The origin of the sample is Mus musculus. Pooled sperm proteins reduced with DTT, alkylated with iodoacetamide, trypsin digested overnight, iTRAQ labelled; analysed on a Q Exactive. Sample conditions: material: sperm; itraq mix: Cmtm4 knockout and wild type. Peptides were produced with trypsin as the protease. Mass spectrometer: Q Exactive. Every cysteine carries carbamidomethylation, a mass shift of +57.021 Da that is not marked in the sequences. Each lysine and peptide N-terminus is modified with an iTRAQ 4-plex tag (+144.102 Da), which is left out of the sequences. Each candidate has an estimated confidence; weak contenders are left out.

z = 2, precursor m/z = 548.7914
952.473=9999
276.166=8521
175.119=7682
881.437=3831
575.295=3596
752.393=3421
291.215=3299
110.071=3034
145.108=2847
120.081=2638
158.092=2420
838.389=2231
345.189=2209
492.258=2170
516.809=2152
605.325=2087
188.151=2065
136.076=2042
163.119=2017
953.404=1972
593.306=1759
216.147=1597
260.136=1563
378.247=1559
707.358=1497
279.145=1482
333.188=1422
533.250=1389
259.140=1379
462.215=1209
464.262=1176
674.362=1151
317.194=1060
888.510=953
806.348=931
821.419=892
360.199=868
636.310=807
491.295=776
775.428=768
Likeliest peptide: AEFTVETR
How sure: high, 99%
Modifications: only the fixed ones | Theoretical neutral mass: 1095.5682 Da | Precursor mass error: +0.0 ppm | Cleavages seen: 6 of 7 | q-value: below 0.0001 | From protein: Filamin-A (Flna, Q8BTM8) | Organism: Mus musculus | Precursor neutral mass: 1095.568 Da
Ions assigned:
- 120.081: imm(F)
- 145.108: cleaved tag
- 158.092: y1-NH3+
- 175.119: y1+
- 188.151: a1+
- 216.147: b1+
- 259.140: y2-NH3+
- 276.166: y2+
- 317.194: a2+
- 345.189: b2+
- 464.262: a3+
- 492.258: b3+
- 575.295: b4-H2O+
- 593.306: b4+
- 605.325: y5+
- 674.362: b5-H2O+
- 752.393: y6+
- 821.419: b6+
- 881.437: y7+